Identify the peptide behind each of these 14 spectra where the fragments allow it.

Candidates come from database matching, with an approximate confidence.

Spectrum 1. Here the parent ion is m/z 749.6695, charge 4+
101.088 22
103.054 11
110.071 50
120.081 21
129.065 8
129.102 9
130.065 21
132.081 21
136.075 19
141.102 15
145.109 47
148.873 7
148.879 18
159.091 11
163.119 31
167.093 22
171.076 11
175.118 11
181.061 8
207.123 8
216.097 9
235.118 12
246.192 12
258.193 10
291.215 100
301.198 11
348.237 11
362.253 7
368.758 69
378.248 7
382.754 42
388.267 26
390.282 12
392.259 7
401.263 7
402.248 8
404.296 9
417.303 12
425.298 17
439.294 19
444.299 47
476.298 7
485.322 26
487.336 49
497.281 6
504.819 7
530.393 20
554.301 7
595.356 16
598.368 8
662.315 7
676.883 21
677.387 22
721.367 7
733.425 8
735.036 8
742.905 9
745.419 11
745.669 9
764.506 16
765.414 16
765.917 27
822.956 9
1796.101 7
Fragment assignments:
y1	291.215
y2	390.282
y3	487.336
y5^2	444.299
y10^2	765.414
b1	258.193
b2	530.393
b4	764.506
b4^2	382.754
b5^2	439.294
b6^2	504.819
b9^2	676.883
b10^2	733.425
y4-17	598.368
immonium H	110.071
immonium W	159.091
intact tag	145.109
b9^2 M+1	677.387
y10^2 M+1	765.917
Call: (itraq4)-IK(itraq4)PHLMSQELPEDWDK(itraq4)QPVK(itraq4) picked at isotope +1
Posterior probability: 0.99
Modified residues: an iTRAQ 4-plex tag on the N-terminus, an iTRAQ 4-plex tag on K2, an iTRAQ 4-plex tag on K16 and an iTRAQ 4-plex tag on K20; Theoretical neutral mass: 2993.6496 Da; Cleavages seen: 11 of 19; Organism: Homo sapiens; Measured neutral mass: 2994.649 Da (M+1 peak)

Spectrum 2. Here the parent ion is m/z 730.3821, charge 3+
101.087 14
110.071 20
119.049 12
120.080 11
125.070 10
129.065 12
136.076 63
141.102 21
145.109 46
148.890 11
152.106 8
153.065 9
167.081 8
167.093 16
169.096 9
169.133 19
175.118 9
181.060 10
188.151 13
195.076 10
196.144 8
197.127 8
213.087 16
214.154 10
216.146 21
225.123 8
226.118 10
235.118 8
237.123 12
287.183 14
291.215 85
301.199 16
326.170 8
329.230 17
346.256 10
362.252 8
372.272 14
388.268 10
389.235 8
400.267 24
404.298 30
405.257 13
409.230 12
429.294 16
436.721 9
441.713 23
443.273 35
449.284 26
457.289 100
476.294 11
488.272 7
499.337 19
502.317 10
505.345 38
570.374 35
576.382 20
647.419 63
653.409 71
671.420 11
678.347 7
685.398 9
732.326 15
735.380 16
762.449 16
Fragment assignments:
y1	175.118
y3	409.230
b1	216.146
b2	287.183
b3	400.267
b4	499.337
b5	570.374
a1	188.151
a3	372.272
immonium H	110.071
immonium Y	136.076
intact tag	145.109
Call: (itraq4)-AALVAQNYINYQQGTPHR picked at isotope +1
Posterior probability: 0.30
Other contenders: something unlisted (0.70)
Measured neutral mass: 2188.124 Da (M+1 peak)

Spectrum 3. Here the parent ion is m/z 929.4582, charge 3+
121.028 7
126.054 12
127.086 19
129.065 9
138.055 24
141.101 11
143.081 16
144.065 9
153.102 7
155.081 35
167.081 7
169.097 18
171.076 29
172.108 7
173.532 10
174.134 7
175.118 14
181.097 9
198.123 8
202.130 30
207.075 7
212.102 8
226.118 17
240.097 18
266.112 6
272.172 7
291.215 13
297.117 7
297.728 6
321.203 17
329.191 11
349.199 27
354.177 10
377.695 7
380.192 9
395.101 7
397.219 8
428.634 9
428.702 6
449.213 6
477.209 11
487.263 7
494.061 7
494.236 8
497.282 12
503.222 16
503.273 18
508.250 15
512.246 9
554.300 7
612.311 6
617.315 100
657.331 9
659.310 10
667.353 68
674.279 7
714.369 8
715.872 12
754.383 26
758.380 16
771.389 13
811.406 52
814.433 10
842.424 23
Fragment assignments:
y1	175.118
y2	272.172
y3	329.191
y5	497.282
y6	554.300
y7	667.353
y8	754.383
y8^2	377.695
y9	811.406
b1	202.130
b2	349.199
b4	503.273
b5	617.315
b6	714.369
b7	771.389
b8	842.424
y17-18^2	758.380
a1	174.134
a2	321.203
a8	814.433
int. PG-28	127.086
int. GA	129.065
int. PA-28	141.101
int. P(ox)G-28	143.081
int. PG	155.081
int. PA	169.097
int. P(ox)G	171.076
int. NP	212.102
int. PGA	226.118
int. PAGQ	354.177
int. PGPAG	380.192
int. PGNPGA	494.236
int. PGPAGQ	508.250
Call: (itraq4)-GFPGNPGAP(ox)GSPGPAGQQGAIGSP(ox)GPAGPR
Posterior probability: 0.30
Other contenders: (itraq4)-GFPGNPGAPGSP(ox)GPAGQQGAIGSP(ox)GPAGPR (0.30); something unlisted (0.40)
Measured neutral mass: 2785.353 Da

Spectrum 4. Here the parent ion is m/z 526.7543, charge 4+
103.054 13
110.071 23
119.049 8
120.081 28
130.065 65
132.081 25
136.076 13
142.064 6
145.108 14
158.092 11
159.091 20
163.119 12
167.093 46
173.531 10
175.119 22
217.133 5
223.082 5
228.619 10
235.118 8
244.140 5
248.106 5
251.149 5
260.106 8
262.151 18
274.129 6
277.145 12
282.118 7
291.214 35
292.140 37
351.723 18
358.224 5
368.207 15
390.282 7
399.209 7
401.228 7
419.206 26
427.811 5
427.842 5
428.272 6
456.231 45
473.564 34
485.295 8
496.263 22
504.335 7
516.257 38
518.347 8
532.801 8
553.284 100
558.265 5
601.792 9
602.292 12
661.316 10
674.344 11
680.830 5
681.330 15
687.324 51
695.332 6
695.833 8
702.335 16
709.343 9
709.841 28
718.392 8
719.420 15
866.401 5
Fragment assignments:
y1	175.119
y2	262.151
y3	456.231
y3^2	228.619
y4	553.284
y4^2	277.145
y10^2	709.343
b5	687.324
b9^2	601.792
y1-17	158.092
y2-18	244.140
b3-18	368.207
a3	358.224
int. PFR	401.228
int. FRD	419.206
int. DPFR	516.257
int. PFRDW	702.335
immonium H	110.071
immonium F	120.081
immonium Y	136.076
immonium W	159.091
intact tag	145.108
b9^2 M+1	602.292
Call: (itraq4)-GPSWDPFRDWYPH(cam)SR
Posterior probability: 0.40
Other contenders: something unlisted (0.60)
Measured neutral mass: 2102.988 Da

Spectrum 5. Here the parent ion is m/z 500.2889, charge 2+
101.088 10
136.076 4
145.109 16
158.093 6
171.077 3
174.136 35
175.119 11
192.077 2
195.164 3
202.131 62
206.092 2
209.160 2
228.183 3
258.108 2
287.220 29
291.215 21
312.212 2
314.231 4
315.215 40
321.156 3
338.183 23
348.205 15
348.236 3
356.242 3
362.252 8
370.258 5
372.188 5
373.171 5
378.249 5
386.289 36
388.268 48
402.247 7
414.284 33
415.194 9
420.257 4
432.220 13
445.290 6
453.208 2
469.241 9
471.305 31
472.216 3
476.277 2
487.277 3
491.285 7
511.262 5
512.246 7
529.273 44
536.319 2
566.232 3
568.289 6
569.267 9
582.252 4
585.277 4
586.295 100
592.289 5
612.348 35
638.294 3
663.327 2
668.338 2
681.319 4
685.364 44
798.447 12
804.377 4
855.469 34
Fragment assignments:
y1	175.119
y4	432.220
y5	529.273
y6	586.295
y7	685.364
y8	798.447
b1	202.131
b2	315.215
b3	414.284
b4	471.305
y1-17	158.093
y4-17	415.194
y5-18	511.262
y5-17	512.246
y6-18	568.289
y6-17	569.267
y7-17	668.338
a1	174.136
a2	287.220
a3	386.289
precursor-18^2	491.285
int. P(ox)G	171.077
int. P(ox)GS	258.108
intact tag	145.109
Call: (itraq4)-GLVGPP(ox)GSR
Posterior probability: 0.70
Other contenders: something unlisted (0.30)
Measured neutral mass: 998.563 Da

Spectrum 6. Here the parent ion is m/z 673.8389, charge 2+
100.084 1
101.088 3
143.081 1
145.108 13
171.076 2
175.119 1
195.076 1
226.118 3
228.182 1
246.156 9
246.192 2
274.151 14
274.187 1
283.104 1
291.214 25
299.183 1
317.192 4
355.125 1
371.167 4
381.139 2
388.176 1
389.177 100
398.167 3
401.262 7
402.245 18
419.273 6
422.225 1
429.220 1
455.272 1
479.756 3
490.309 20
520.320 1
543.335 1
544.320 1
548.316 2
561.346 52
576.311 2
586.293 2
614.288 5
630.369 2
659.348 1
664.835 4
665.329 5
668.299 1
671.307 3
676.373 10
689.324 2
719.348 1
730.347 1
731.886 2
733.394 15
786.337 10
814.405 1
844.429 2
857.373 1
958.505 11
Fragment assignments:
y1	291.214
y2	419.273
y3	490.309
y4	561.346
y5	676.373
y6	733.394
y8	958.505
y8^2	479.756
b1	274.151
b2	389.177
b4	614.288
b5	671.307
b6	786.337
b7	857.373
y1-17	274.187
y2-18	401.262
y2-17	402.245
y4-18	543.335
y4-17	544.320
y5-17	659.348
y7-17	844.429
y7-18^2	422.225
b2-18	371.167
a1	246.156
a4	586.293
precursor-18^2	664.835
precursor-17^2	665.329
int. AA	143.081
int. PQ	226.118
int. DPQG	398.167
intact tag	145.108
Call: (itraq4)-EDPQGDAAQK(itraq4)
Posterior probability: 0.99
Modified residues: an iTRAQ 4-plex tag on the N-terminus and an iTRAQ 4-plex tag on K10; Theoretical neutral mass: 1345.6717 Da; Cleavages seen: 8 of 9; Organism: Homo sapiens; Measured neutral mass: 1345.663 Da

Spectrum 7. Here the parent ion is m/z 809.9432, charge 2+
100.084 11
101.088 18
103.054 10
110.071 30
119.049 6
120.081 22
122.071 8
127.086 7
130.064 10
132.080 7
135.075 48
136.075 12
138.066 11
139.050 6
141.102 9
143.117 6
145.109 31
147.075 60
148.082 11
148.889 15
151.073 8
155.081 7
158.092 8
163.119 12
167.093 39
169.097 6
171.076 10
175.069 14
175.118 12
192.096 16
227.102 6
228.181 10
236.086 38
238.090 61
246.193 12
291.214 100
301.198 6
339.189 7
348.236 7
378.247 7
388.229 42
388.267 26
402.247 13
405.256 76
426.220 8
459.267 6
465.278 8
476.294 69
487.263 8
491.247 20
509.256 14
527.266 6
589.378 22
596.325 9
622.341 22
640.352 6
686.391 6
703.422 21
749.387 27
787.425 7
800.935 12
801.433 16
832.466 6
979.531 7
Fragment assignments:
y1	291.214
y2	405.256
y3	476.294
y4	589.378
y5	703.422
y6	832.466
y7	979.531
b1	339.189
b2	426.220
b3	527.266
b4	640.352
b5	787.425
y2-17	388.229
y3-17	459.267
y5-17	686.391
b3-18	509.256
b4-18	622.341
precursor-18^2	800.935
precursor-17^2	801.433
int. TIFE	491.247
immonium H	110.071
immonium F	120.081
intact tag	145.109
Call: (itraq4)-H(cam)STIFENLANK(itraq4)
Posterior probability: 0.90
Modified residues: an iTRAQ 4-plex tag on the N-terminus, carbamidomethylation on H1 and an iTRAQ 4-plex tag on K11; Theoretical neutral mass: 1617.8718 Da; Cleavages seen: 10 of 10; Organism: Homo sapiens; Measured neutral mass: 1617.872 Da

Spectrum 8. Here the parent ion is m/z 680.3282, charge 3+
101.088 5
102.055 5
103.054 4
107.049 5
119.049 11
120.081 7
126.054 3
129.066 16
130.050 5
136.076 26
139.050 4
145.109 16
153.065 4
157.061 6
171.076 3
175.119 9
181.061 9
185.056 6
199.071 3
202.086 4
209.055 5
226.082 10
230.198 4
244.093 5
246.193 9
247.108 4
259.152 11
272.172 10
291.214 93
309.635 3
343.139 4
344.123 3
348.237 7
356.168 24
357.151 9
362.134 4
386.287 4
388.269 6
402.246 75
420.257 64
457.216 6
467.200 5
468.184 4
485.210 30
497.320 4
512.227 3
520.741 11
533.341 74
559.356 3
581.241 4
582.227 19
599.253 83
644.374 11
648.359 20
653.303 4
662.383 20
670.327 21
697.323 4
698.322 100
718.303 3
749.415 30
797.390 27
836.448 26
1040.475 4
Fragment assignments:
y1	291.214
y2	420.257
y3	533.341
y4	662.383
y5	749.415
y6	836.448
b2	356.168
b3	485.210
b4	599.253
b5	698.322
b6	797.390
b8	1040.475
y2-18	402.246
y4-18	644.374
b3-18	467.200
b3-17	468.184
b4-18	581.241
b4-17	582.227
a3	457.216
a5	670.327
int. NE-18	226.082
int. NE	244.093
immonium E	102.055
immonium Y	136.076
intact tag	145.109
Call: (itraq4)-D(-h2o)NENVVNEYSSELEK(itraq4)
Posterior probability: 0.85
Other contenders: something unlisted (0.15)
Modified residues: an iTRAQ 4-plex tag on the N-terminus, dehydration on D1 and an iTRAQ 4-plex tag on K15; Theoretical neutral mass: 2037.9735 Da; Cleavages seen: 12 of 14; Organism: Homo sapiens; Measured neutral mass: 2037.963 Da

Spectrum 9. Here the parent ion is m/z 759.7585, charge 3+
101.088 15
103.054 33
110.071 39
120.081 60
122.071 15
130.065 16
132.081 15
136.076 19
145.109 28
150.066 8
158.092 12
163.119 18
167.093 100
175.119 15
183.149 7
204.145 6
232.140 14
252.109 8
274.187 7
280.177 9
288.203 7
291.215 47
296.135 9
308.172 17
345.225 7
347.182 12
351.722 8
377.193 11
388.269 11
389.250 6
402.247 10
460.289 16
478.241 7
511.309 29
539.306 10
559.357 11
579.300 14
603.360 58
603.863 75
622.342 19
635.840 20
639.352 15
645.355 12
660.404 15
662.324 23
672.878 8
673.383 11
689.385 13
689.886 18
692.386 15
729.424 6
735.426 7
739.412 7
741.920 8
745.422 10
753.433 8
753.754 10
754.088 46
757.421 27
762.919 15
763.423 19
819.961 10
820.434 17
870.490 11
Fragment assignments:
y1	175.119
y2	288.203
y3	389.250
y4	460.289
y5	559.357
y6	660.404
y7	820.434
y9^2	603.360
y11^2	689.385
y12^2	762.919
b1	232.140
b2	345.225
b3	539.306
b5	753.433
b9^2	672.878
b10^2	729.424
y1-17	158.092
b4-18	622.342
b5-18	735.426
a1	204.145
a3	511.309
precursor-18^3	753.754
precursor-17^3	754.088
immonium H	110.071
immonium F	120.081
intact tag	145.109
y9^2 M+1	603.863
b9^2 M+1	673.383
y11^2 M+1	689.886
y12^2 M+1	763.423
Call: (itraq4)-SLH(cam)TLFGDK(itraq4)LC(cam)TVATLR
Posterior probability: 0.75
Other contenders: something unlisted (0.25)
Measured neutral mass: 2276.254 Da

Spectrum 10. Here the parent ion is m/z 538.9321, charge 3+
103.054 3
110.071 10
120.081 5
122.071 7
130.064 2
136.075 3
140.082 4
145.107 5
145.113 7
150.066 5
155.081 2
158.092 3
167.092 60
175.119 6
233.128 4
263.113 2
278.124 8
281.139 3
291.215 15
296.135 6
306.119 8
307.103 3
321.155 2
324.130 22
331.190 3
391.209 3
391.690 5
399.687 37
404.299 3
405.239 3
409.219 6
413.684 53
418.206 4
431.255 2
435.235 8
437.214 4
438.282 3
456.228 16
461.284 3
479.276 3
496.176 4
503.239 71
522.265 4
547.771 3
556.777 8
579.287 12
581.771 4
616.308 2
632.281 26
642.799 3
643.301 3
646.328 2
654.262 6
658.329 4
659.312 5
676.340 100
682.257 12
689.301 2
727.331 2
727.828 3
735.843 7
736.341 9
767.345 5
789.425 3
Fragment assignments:
y1	175.119
y3	435.235
y4	522.265
y5	579.287
y6	676.340
y7	789.425
y9^2	556.777
y11^2	642.799
b1	331.190
b3	503.239
b4	632.281
b5^2	413.684
y1-17	158.092
y2-17	321.155
y3-17	418.206
y5-18^2	281.139
y6-18	658.329
y6-17	659.312
y9-18^2	547.771
b9-18^2	581.771
int. PG	155.081
int. EH(cam)-28	296.135
int. EH(cam)-18	306.119
int. EH(cam)	324.130
int. EH(cam)I	437.214
int. GDEH(cam)	496.176
immonium H	110.071
immonium Y	136.075
y11^2 M+1	643.301
Call: (itraq4)-WGDEH(cam)IPGSPYR
Posterior probability: 0.70
Other contenders: something unlisted (0.30)
Measured neutral mass: 1613.774 Da

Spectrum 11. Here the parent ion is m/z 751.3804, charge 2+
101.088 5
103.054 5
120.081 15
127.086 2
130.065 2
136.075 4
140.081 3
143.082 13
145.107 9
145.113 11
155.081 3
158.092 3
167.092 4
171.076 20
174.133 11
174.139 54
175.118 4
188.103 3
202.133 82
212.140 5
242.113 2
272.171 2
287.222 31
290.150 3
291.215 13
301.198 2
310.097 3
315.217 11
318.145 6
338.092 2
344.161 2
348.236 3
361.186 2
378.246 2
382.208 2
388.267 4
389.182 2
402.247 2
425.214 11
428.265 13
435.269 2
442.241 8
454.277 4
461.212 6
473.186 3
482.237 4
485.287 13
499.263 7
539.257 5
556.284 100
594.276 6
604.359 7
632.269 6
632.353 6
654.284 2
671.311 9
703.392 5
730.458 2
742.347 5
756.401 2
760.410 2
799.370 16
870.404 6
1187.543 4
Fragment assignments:
y1	175.118
y2	272.171
y4	442.241
y5	499.263
y6	556.284
y7	671.311
y8	742.347
y9	799.370
y10	870.404
y13	1187.543
y13^2	594.276
b1	202.133
b2	315.217
b3	428.265
b4	485.287
b5	632.353
b6	703.392
b7	760.410
y1-17	158.092
y4-17	425.214
y5-17	482.237
y6-17	539.257
y7-17	654.284
a1	174.139
a2	287.222
a5	604.359
int. GP-28	127.086
int. P(ox)G-28	143.082
int. GP	155.081
int. P(ox)G	171.076
int. P(ox)GF	318.145
int. P(ox)GFA	389.182
immonium F	120.081
Call: (itraq4)-GIP(ox)GFAGADGGP(ox)GPR
Posterior probability: 0.75
Other contenders: something unlisted (0.25)
Measured neutral mass: 1500.746 Da

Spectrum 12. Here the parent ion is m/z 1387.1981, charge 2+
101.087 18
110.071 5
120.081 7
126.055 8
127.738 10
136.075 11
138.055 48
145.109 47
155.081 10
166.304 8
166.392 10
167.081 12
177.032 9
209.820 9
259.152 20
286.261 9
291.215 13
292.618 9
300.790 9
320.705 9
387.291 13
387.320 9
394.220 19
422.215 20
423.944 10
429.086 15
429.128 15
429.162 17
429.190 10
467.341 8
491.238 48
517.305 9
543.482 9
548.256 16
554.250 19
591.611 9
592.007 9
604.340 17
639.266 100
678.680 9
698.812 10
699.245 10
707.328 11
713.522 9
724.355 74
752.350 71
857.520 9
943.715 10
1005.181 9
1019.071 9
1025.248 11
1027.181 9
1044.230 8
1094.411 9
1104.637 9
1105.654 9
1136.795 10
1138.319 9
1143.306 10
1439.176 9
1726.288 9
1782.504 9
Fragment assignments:
y4	517.305
y5	604.340
y8	1104.637
b1	259.152
b2	422.215
b4	639.266
b5	752.350
a2	394.220
a3	554.250
a5	724.355
immonium Y	136.075
intact tag	145.109
Call: (itraq4)-NYC(cam)GLPGEYWLGN(deam)DK(itraq4)ISQLTR
Posterior probability: 0.60
Other contenders: (itraq4)-NYC(cam)GLPGEYWLGNDK(itraq4)ISQLTR picked at isotope +1 (0.30); something unlisted (0.10)
Organism: Homo sapiens; Measured neutral mass: 2772.382 Da

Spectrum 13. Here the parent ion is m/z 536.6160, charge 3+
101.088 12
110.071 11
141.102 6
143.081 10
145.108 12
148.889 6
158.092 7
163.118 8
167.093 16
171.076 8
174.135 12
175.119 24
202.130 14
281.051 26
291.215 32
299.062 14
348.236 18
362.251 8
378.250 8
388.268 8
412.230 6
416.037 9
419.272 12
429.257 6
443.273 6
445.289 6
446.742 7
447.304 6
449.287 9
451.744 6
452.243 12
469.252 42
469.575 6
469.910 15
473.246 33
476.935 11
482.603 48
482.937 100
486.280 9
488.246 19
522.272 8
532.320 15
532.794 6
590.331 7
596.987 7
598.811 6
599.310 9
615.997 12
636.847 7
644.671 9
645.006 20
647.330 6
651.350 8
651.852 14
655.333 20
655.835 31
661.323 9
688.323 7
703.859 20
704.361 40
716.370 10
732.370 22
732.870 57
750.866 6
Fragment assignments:
y1	175.119
y7	716.370
y12^2	598.811
y13^2	655.333
y14^2	703.859
y14^3	469.575
b1	202.130
b3	412.230
b4	469.252
b8^2	446.742
y1-17	158.092
a1	174.135
intact tag	145.108
y12^2 M+1	599.310
y13^2 M+1	655.835
Call: (itraq4)-GPP(ox)GPP(ox)GRP(ox)GNSGIR
Posterior probability: 0.35
Other contenders: something unlisted (0.65)
Measured neutral mass: 1606.826 Da

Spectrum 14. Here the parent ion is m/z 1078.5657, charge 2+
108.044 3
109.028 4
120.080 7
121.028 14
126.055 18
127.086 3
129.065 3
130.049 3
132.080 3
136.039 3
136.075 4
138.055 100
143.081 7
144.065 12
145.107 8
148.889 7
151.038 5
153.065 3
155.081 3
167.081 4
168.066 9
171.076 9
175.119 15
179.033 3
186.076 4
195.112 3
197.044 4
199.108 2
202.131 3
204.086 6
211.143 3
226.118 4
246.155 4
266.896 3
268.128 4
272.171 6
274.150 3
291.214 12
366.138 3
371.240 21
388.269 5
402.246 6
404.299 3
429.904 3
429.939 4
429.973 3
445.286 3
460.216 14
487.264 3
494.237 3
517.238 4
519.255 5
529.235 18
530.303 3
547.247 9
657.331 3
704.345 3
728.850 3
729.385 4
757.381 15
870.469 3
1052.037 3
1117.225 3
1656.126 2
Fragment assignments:
y1	175.119
y2	272.171
y3	371.240
b1	274.150
b2	460.216
b3	547.247
b5	757.381
b6	870.469
b3-18	529.235
a1	246.155
a3	519.255
a5	729.385
Call: (itraq4)-EE(cam)SPLLIGQQSTVSDVPR
Posterior probability: 0.35
Other contenders: something unlisted (0.65)
Measured neutral mass: 2155.117 Da

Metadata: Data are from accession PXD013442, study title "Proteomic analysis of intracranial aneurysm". This sample is of Homo sapiens origin. Pooled tissue disrupted in liquid nitrogen, lysed in 0.5% SDS/100 mM TEAB, BCA assay; serum pooled and depleted with MARS-14 column; iTRAQ labelling; LC-MS/MS on LTQ Orbitrap. The sample: material: brain vessel tissue; groups in itraq mix: control and three intracranial aneurysm subgroups (pooled). Digestion of the proteins employed trypsin. Spectra from LTQ Orbitrap, fragmentation method HCD.